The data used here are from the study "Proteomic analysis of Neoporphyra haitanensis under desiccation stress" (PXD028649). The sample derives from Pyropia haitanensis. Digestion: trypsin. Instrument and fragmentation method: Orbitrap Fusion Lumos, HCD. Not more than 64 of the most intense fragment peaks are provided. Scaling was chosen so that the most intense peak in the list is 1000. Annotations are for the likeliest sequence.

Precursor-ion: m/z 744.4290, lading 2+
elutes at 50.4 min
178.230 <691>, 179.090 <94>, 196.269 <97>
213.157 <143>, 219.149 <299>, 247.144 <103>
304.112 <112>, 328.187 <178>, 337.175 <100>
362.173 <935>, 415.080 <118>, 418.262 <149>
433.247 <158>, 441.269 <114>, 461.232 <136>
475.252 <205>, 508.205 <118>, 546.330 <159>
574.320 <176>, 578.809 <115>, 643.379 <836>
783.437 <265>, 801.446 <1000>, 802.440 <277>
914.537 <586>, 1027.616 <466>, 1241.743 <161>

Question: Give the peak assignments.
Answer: 418.262 (y4) | 546.330 (y5) | 643.379 (y6) | 801.446 (y8) | 914.537 (y9) | 1027.616 (y10) | 247.144 (b2) | 362.173 (b3) | 461.232 (b4) | 574.320 (b5) | 783.437 (y8-H2O) | 219.149 (a2) | 433.247 (a4) | 328.187 (internal DVL) | 441.269 (internal DVLL) | 475.252 (internal FDVL)

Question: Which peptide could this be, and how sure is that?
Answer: VFDVLLGTPQTGLK [0.99]